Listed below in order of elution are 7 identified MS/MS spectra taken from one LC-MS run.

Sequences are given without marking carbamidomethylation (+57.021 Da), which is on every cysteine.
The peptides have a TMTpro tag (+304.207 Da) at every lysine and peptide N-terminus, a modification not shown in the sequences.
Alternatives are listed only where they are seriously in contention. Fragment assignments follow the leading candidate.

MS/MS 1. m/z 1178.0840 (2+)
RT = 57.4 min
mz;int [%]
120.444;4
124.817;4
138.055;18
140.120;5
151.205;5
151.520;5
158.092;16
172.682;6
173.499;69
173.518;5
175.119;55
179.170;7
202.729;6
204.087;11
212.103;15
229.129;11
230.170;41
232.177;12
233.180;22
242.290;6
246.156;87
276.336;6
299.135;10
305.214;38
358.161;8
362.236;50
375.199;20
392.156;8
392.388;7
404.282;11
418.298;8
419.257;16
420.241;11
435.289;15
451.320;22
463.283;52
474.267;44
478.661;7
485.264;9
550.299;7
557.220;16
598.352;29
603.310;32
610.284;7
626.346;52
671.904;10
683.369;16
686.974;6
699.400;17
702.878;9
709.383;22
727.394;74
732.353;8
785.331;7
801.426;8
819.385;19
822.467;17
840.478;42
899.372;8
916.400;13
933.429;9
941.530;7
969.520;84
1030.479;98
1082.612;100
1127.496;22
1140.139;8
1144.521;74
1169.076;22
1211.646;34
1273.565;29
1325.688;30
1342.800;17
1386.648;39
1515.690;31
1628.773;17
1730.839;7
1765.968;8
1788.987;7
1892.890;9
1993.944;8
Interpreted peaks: 175.119: y1; 246.156: y2; 375.199: y3; 474.267: y4; 603.310: y5; 732.353: y6; 819.385: y7; 933.429: y8; 1030.479: y9; 1144.521: y10; 1273.565: y11; 1386.648: y12; 1515.690: y13; 1628.773: y14; 1892.890: y16; 1993.944: y17; 362.236: b1; 463.283: b2; 626.346: b3; 727.394: b4; 840.478: b5; 969.520: b6; 1082.612: b7; 1211.646: b8; 1325.688: b9; 158.092: y1-NH3; 229.129: y2-NH3; 916.400: y8-NH3; 1127.496: y10-NH3; 709.383: b4-H2O; 822.467: b5-H2O; 435.289: a2; 598.352: a3; 699.400: a4; 941.530: a6; 1169.076: p-H2O^2; 212.103: internal NP; 299.135: internal PNS; 358.161: internal EEV; 485.264: internal IELE; 557.220: internal PNSEE; 305.214: cleaved tag
Leading candidate: GTYTIELENPNSEEVEAR
Match confidence: confident, 99%
Formula: C94[13C]7H160N24[15N]2O38
Calculated monoisotopic mass: 2354.1562 Da
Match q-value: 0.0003
Order taken from the database: none

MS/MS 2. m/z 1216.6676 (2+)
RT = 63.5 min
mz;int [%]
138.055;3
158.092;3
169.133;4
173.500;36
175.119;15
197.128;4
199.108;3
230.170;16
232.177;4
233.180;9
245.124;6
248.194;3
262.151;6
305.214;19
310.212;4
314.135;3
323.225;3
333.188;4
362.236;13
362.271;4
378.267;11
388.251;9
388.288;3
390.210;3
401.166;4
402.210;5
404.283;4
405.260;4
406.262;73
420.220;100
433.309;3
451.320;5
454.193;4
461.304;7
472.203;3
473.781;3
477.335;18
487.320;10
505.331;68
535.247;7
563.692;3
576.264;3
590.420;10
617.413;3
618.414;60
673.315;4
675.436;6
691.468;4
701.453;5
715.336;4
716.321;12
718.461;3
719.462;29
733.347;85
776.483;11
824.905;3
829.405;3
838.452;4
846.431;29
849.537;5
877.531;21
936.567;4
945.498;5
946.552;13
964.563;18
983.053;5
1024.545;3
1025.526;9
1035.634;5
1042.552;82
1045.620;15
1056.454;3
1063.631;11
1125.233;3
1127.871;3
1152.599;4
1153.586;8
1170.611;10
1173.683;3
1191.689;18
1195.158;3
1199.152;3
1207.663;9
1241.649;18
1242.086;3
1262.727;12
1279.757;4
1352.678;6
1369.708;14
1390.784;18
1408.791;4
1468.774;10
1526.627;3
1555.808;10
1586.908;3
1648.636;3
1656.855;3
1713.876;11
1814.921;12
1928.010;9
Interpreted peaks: 175.119: y1; 262.151: y2; 333.188: y3; 420.220: y4; 535.247: y5; 733.347: y7; 846.431: y8; 945.498: y9; 1042.552: y10; 1170.611: y11; 1241.649: y12; 1369.708: y13; 1468.774: y14; 1555.808: y15; 1656.855: y16; 1713.876: y17; 1814.921: y18; 1928.010: y19; 406.262: b1; 505.331: b2; 618.414: b3; 719.462: b4; 776.483: b5; 877.531: b6; 964.563: b7; 1063.631: b8; 1191.689: b9; 1262.727: b10; 1390.784: b11; 1586.908: b13; 158.092: y1-NH3; 245.124: y2-NH3; 402.210: y4-H2O; 715.336: y7-H2O; 716.321: y7-NH3; 829.405: y8-NH3; 1024.545: y10-H2O; 1025.526: y10-NH3; 1152.599: y11-H2O; 1153.586: y11-NH3; 1352.678: y13-NH3; 487.320: b2-H2O; 701.453: b4-H2O; 946.552: b7-H2O; 1045.620: b8-H2O; 1173.683: b9-H2O; 378.267: a1; 477.335: a2; 590.420: a3; 691.468: a4; 849.537: a6; 936.567: a7; 1035.634: a8; 1207.663: p-H2O^2; 169.133: internal PV-CO; 197.128: internal PV; 199.108: internal PT; 310.212: internal PVL; 314.135: internal PTD; 401.166: internal PTDS; 472.203: internal PTDSA; 305.214: cleaved tag
Leading candidate: TVLTGTSVQAQPVLPTDSASR
Match confidence: confident, 99%
Formula: C98[13C]7H179N27[15N]2O36
Calculated monoisotopic mass: 2431.3243 Da
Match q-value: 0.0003
Source protein: Brevican core protein (Bcan, P55068)
Taxon: Rattus norvegicus
Order taken from the database: P15-T16

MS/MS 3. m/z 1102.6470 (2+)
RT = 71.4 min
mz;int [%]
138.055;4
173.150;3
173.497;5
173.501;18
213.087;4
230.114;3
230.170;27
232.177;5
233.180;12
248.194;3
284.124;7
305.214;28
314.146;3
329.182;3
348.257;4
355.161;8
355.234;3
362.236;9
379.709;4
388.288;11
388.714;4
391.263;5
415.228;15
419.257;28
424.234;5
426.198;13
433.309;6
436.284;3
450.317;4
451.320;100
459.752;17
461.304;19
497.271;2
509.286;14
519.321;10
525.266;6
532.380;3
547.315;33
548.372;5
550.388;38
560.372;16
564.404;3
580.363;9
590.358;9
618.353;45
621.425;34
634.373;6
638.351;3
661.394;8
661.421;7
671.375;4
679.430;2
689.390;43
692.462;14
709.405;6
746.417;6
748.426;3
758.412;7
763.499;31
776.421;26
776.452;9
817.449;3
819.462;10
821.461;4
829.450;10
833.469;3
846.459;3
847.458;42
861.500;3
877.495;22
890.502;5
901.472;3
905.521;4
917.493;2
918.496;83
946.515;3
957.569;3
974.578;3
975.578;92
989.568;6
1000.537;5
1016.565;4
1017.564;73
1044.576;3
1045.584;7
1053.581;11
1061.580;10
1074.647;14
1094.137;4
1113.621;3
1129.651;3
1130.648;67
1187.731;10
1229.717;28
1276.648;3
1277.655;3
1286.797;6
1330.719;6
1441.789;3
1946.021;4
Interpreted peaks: 451.320: y1; 550.388: y2; 621.425: y3; 692.462: y4; 763.499: y5; 975.578: y7; 1074.647: y8; 1187.731: y9; 1286.797: y10; 419.257: b1; 547.315: b2; 618.353: b3; 689.390: b4; 776.421: b5; 847.458: b6; 918.496: b7; 1017.564: b8; 1130.648: b9; 1229.717: b10; 1441.789: b12; 433.309: y1-H2O; 532.380: y2-H2O; 861.500: y6-NH3; 957.569: y7-H2O; 671.375: b4-H2O; 758.412: b5-H2O; 829.450: b6-H2O; 901.472: b7-NH3; 1000.537: b8-NH3; 1113.621: b9-NH3; 391.263: a1; 519.321: a2; 590.358: a3; 661.394: a4; 748.426: a5; 819.462: a6; 890.502: a7; 989.568: a8; 1094.137: p-NH3^2; 213.087: internal PD; 230.114: internal AAS; 284.124: internal PDA; 329.182: internal SAAV; 355.161: internal PDAA; 355.234: internal AAVL; 426.198: internal PDAAA; 525.266: internal PDAAAV; 305.214: cleaved tag
Leading candidate: NQAASAAVLVPDAAAVK
Match confidence: confident, 99%
Formula: C85[13C]14H168N22[15N]4O29
Calculated monoisotopic mass: 2203.2822 Da
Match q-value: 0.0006
Source protein: SEC14-like protein 1 (Sec14l1, A6HL08)
Taxon: Rattus norvegicus
Order taken from the database: P11-D12

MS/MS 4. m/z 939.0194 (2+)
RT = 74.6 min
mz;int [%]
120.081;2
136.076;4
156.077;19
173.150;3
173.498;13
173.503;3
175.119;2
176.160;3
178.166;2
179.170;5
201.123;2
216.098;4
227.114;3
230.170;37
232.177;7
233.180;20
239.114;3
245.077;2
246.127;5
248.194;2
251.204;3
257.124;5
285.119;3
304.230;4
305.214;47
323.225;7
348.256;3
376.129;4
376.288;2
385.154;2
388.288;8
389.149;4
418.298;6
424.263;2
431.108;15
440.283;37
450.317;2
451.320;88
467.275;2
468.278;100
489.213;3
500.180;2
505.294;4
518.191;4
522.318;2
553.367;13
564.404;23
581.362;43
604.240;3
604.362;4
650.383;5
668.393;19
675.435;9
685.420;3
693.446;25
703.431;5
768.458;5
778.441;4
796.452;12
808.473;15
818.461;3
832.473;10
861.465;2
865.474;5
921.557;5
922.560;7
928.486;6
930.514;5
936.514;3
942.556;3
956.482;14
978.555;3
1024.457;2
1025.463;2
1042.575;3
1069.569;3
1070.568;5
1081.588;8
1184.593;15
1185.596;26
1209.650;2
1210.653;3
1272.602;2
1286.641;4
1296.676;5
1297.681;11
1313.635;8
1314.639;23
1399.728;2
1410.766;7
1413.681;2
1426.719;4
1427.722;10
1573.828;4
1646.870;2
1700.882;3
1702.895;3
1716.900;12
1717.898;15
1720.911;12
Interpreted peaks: 451.320: y1; 564.404: y2; 693.446: y3; 808.473: y4; 921.557: y5; 1081.588: y6; 1209.650: y7; 1296.676: y8; 468.278: b1; 581.362: b2; 668.393: b3; 796.452: b4; 956.482: b5; 1069.569: b6; 1184.593: b7; 1313.635: b8; 1426.719: b9; 675.435: y3-H2O; 650.383: b3-H2O; 778.441: b4-H2O; 440.283: a1; 553.367: a2; 768.458: a4; 928.486: a5; 930.514: p-NH3^2; 201.123: internal IS; 216.098: internal SQ; 245.077: internal DE; 376.129: internal SQC; 389.149: internal CID; 489.213: internal ISQC; 518.191: internal CIDE; 136.076: Imm-Y; 305.214: cleaved tag; 1210.653: y7 isotope
Leading candidate: YISQCIDEIK
Match confidence: confident, 99%
Formula: C71[13C]14H139N15[15N]4O25S
Calculated monoisotopic mass: 1876.0261 Da
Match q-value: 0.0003
Source protein: AP-3 complex subunit delta-1 (Ap3d1, F7F0K5)
Taxon: Rattus norvegicus
Order taken from the database: none

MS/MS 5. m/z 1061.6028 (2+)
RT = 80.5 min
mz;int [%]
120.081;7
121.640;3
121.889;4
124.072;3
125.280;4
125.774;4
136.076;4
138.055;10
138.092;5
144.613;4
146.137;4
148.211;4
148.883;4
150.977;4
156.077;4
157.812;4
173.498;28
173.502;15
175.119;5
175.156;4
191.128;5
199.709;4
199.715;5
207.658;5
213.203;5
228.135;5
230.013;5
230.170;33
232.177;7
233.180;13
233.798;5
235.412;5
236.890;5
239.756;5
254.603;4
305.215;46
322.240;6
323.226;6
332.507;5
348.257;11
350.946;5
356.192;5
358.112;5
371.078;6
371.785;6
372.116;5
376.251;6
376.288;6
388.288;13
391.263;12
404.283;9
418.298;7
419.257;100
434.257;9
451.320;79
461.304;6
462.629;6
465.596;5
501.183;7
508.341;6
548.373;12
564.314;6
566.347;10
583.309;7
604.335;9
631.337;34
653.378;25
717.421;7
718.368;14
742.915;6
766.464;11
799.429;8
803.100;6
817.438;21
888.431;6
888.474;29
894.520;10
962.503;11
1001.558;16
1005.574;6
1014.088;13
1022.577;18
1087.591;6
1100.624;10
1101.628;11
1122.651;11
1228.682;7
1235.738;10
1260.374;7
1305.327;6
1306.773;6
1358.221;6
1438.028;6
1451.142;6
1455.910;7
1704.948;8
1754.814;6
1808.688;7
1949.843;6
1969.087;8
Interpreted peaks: 451.320: y1; 566.347: y2; 653.378: y3; 766.464: y4; 894.520: y5; 1022.577: y6; 419.257: b1; 631.337: b3; 718.368: b4; 817.438: b5; 888.474: b6; 1001.558: b7; 1100.624: b8; 1228.682: b9; 799.429: b5-H2O; 391.263: a1; 356.192: internal VQQ; 583.309: internal PDSVAL; 305.215: cleaved tag; 1101.628: b8 isotope
Leading candidate: NPDSVALVQQLSDK
Match confidence: confident, 99%
Formula: C80[13C]14H158N20[15N]4O30
Calculated monoisotopic mass: 2121.1927 Da
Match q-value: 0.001
Source protein: Sterile alpha motif domain containing 9 (Samd9, A0A0G2JVW6)
Taxon: Rattus norvegicus
Order taken from the database: P2-D3

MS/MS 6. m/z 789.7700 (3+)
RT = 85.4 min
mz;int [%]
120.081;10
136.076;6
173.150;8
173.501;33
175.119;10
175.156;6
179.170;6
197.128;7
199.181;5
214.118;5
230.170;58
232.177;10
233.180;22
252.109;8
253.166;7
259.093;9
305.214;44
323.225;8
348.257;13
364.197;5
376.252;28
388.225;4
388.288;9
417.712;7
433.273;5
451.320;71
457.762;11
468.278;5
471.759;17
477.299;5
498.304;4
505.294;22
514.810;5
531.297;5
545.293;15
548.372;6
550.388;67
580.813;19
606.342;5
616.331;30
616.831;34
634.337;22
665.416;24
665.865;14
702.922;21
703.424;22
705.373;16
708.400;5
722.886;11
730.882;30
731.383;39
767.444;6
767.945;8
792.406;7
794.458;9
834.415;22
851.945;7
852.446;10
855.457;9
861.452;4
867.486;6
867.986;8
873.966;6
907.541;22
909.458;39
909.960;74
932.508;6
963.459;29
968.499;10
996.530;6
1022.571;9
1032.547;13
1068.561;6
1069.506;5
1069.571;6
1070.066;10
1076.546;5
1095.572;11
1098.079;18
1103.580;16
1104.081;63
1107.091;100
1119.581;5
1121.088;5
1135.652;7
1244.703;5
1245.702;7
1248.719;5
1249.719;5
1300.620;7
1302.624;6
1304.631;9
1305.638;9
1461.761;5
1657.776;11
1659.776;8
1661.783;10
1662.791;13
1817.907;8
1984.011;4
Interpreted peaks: 451.320: y1; 550.388: y2; 665.416: y3; 794.458: y4; 907.541: y5; 1022.571: y6; 1135.652: y7; 702.922: y9^2; 767.444: y10^2; 867.486: y12^2; 996.530: y14^2; 376.252: b1; 505.294: b2; 634.337: b3; 705.373: b4; 834.415: b5; 963.459: b6; 1076.546: b7; 616.831: b8^2; 730.882: b10^2; 851.945: b12^2; 1817.907: b13; 909.458: b13^2; 616.331: b3-H2O; 348.257: a1; 477.299: a2; 606.342: a3; 498.304: internal LRLD; 305.214: cleaved tag; 703.424: y9^2 isotope; 731.383: b10^2 isotope; 767.945: y10^2 isotope; 852.446: b12^2 isotope; 867.986: y12^2 isotope; 909.960: b13^2 isotope
Leading candidate: AEEAEELRLDLEDVK
Match confidence: confident, 99%
Formula: C90[13C]14H173N21[15N]4O36
Calculated monoisotopic mass: 2366.2826 Da
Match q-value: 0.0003
Source protein: RCG56136, isoform CRA_a (Tmf1, A6IBF4)
Taxon: Rattus norvegicus
Order taken from the database: none

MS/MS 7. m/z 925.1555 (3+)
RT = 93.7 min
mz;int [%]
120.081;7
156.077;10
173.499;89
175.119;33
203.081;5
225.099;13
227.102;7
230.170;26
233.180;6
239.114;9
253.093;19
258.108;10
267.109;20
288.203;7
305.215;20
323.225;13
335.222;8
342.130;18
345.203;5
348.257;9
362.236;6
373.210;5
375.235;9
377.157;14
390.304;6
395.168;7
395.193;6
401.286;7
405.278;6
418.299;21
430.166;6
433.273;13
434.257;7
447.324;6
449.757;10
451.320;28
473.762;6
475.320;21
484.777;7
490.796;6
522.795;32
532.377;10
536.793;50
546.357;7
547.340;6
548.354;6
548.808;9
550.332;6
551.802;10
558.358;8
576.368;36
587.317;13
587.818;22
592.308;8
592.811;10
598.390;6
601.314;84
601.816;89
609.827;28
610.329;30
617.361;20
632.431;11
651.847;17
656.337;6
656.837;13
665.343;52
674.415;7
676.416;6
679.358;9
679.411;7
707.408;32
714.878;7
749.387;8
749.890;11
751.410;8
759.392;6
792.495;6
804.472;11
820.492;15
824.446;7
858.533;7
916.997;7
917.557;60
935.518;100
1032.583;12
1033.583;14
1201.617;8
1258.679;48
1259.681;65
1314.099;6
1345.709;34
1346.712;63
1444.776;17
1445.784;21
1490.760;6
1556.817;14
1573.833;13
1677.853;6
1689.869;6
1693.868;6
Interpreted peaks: 175.119: y1; 288.203: y2; 401.286: y3; 548.354: y4; 676.416: y5; 804.472: y7; 917.557: y8; 1032.583: y9; 1258.679: y11; 1345.709: y12; 1444.776: y13; 362.236: b1; 475.320: b2; 576.368: b3; 707.408: b4; 820.492: b5; 935.518: b6; 536.793: b7^2; 1201.617: b8; 601.314: b8^2; 665.343: b9^2; 714.878: b10^2; 558.358: b3-H2O; 592.308: b8-H2O^2; 656.337: b9-H2O^2; 749.387: b11-H2O^2; 447.324: a2; 679.411: a4; 792.495: a5; 225.099: internal DH-CO; 227.102: internal PE; 239.114: internal HE-CO; 253.093: internal DH; 258.108: internal EQ; 267.109: internal HE; 342.130: internal PED; 377.157: internal HEQ-H2O; 395.168: internal HEQ; 120.081: Imm-F; 305.215: cleaved tag; 592.811: b8-H2O^2 isotope; 601.816: b8^2 isotope; 749.890: b11-H2O^2 isotope; 1033.583: y9 isotope; 1259.681: y11 isotope; 1445.784: y13 isotope
Leading candidate: GLTMLDHEQVSPEDLGAQFLIR
Match confidence: confident, 99%
Formula: C116[13C]7H198N30[15N]2O38S
Calculated monoisotopic mass: 2772.4441 Da
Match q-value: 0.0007
Order taken from the database: P12-E13, G16-A17

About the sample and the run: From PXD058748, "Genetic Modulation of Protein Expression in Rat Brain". This one is from Rattus norvegicus. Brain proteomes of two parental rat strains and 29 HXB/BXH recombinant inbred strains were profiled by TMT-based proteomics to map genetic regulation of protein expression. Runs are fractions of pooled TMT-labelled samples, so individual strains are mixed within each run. Sample conditions: material: whole brain. Digested with trypsin. Instrument: Orbitrap Fusion; fragmentation: HCD.